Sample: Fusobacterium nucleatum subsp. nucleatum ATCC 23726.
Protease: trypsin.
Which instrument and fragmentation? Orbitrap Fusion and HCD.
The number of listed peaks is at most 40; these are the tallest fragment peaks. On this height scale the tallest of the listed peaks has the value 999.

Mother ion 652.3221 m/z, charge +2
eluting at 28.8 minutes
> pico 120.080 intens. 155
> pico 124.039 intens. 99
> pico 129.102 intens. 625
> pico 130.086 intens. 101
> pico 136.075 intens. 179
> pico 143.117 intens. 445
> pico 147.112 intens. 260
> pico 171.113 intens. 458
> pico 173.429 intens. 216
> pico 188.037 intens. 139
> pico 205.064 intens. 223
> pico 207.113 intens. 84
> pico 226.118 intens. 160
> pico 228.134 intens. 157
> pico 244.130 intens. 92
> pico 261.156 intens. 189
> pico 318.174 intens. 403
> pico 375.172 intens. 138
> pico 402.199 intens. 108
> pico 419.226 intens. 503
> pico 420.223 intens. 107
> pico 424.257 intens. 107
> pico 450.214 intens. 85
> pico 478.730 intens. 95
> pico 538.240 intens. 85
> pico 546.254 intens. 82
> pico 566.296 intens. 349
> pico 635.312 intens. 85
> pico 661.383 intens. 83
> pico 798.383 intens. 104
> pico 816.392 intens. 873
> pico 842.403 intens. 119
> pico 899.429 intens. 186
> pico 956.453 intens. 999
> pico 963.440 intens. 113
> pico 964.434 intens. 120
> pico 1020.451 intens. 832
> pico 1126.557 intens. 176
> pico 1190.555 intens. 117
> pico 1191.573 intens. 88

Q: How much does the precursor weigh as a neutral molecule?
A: The neutral mass is 1302.630 Da, from (m/z − 1.00728) × 2.

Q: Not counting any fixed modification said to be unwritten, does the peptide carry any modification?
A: Modified: yes (oxidation on M5).

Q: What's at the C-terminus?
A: K = lysine.

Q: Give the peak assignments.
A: immonium F at 120.080 | y1-18 at 129.102 | y1-17 at 130.086 | immonium Y at 136.075 | a2 at 143.117 | y1 at 147.112 | b2 at 171.113 | int. GM[+15.9949] at 205.064 | int. GIG at 228.134 | y2-17 at 244.130 | y2 at 261.156 | y3 at 318.174 | int. GIGM[+15.9949] at 375.172 | y4-17 at 402.199 | y4 at 419.226 | b5-64 at 424.257 | y5 at 566.296 | y6-18 at 635.312 | y7-18 at 798.383 | y7 at 816.392 | y8-64 at 899.429 | y9-64 at 956.453 | y8 at 963.440 | y9 at 1020.451 | y11-64 at 1126.557 | y11 at 1190.555

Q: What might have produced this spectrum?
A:
1. LGIGM[+15.9949]YSFTGNK (99%)

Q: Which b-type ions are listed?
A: b2.

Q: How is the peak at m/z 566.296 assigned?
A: Peak at m/z 566.296, assigned y5: the last 5 residues (FTGNK), charge 1+.

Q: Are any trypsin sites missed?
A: Missed cleavages: none.

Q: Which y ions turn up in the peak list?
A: y1, y2, y3, y4, y5, y7, y8, y9 and y11.